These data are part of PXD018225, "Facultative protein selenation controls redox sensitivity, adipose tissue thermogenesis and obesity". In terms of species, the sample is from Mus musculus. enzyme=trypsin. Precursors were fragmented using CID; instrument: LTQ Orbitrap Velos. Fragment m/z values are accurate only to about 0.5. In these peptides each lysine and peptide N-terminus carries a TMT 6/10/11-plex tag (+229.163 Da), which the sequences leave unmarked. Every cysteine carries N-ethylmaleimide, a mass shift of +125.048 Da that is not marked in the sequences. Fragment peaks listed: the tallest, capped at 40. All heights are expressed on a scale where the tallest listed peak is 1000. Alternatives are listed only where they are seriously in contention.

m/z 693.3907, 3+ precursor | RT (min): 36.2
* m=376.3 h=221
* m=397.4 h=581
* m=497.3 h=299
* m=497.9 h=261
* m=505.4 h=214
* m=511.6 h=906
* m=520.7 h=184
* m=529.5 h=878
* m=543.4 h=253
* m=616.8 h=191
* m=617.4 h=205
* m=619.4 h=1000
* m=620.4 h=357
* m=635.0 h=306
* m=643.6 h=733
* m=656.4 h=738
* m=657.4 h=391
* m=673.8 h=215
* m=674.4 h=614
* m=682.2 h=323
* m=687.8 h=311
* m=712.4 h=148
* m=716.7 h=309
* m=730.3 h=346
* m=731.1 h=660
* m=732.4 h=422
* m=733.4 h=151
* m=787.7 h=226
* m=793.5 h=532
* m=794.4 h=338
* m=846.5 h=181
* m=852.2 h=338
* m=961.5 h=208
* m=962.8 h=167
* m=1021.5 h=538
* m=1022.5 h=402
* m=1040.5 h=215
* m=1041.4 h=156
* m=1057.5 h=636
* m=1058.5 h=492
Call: TVLIHCPNNINEK (prob. 99%)
Modified residues: only the fixed ones
Error: +5.1 ppm
Matched intensity: 76%
Cleavages seen: 9 of 12
Protein's organism: Mus musculus
Neutral mass: 2077.150 Da
Order taken from the database: T1-L3, P7-N8
Ion assignments:
* m=376.3 h=221 y1+
* m=397.4 h=581 b5++
* m=497.3 h=299 ?
* m=497.9 h=261 ?
* m=505.4 h=214 y2+
* m=511.6 h=906 b6++
* m=520.7 h=184 y7-NH3++ or y7-H2O++
* m=529.5 h=878 y7++
* m=543.4 h=253 b3+
* m=616.8 h=191 b8++
* m=617.4 h=205 ?
* m=619.4 h=1000 y3+
* m=620.4 h=357 y3+ isotope
* m=635.0 h=306 ?
* m=643.6 h=733 y8++
* m=656.4 h=738 b4+
* m=657.4 h=391 b4+ isotope
* m=673.8 h=215 b9++
* m=674.4 h=614 ?
* m=682.2 h=323 ?
* m=687.8 h=311 ?
* m=712.4 h=148 ?
* m=716.7 h=309 ?
* m=730.3 h=346 b10++
* m=731.1 h=660 ?
* m=732.4 h=422 y4+
* m=733.4 h=151 y4+ isotope
* m=787.7 h=226 b11++
* m=793.5 h=532 b5+
* m=794.4 h=338 b5+ isotope
* m=846.5 h=181 y5+
* m=852.2 h=338 b12++
* m=961.5 h=208 ?
* m=962.8 h=167 ?
* m=1021.5 h=538 b6+
* m=1022.5 h=402 b6+ isotope
* m=1040.5 h=215 y7-NH3+
* m=1041.4 h=156 y7-NH3+ isotope
* m=1057.5 h=636 y7+
* m=1058.5 h=492 y7+ isotope